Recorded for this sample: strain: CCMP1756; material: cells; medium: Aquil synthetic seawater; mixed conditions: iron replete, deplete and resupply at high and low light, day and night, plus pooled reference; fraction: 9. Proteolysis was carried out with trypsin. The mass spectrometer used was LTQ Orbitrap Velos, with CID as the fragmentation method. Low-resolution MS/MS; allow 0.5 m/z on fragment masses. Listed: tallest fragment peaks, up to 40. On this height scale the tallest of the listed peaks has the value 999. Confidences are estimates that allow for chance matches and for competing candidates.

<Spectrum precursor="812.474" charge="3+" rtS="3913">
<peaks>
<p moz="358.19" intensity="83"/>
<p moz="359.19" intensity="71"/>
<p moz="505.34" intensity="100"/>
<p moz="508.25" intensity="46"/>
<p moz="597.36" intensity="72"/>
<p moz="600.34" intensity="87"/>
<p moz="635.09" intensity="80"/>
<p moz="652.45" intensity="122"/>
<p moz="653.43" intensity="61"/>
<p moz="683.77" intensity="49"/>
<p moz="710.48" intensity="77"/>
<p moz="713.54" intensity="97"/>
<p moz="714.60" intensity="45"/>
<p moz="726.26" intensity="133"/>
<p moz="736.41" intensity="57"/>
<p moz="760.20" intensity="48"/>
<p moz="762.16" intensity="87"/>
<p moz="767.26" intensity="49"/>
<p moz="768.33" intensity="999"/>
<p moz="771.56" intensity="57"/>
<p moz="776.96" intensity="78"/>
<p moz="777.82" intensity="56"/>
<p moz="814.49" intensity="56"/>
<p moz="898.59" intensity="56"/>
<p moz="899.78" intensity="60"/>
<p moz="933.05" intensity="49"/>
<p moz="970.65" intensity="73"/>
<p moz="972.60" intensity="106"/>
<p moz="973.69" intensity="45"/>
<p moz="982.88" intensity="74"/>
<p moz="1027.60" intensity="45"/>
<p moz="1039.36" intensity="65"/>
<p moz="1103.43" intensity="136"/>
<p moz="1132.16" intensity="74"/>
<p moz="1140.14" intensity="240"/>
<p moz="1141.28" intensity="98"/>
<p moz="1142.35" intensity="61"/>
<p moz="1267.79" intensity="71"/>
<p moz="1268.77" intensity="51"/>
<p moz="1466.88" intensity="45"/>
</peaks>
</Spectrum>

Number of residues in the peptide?
The peptide is 19 residues long.

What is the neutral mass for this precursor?
2434.400 Da; that is (m/z − 1.00728) times 3.

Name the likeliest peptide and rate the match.
(tmt)-ELGALTVGVVTK(tmt)PFGFEGR
Certainty: almost certain

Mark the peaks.
508.25 y4
600.34 b4
713.54 b5
714.60 b5 isotope
762.16 y12++
814.49 b6
970.65 b8
982.88 y17++
1039.36 y18++
1267.79 y9
1268.77 y9 isotope

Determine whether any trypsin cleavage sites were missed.
No missed cleavages.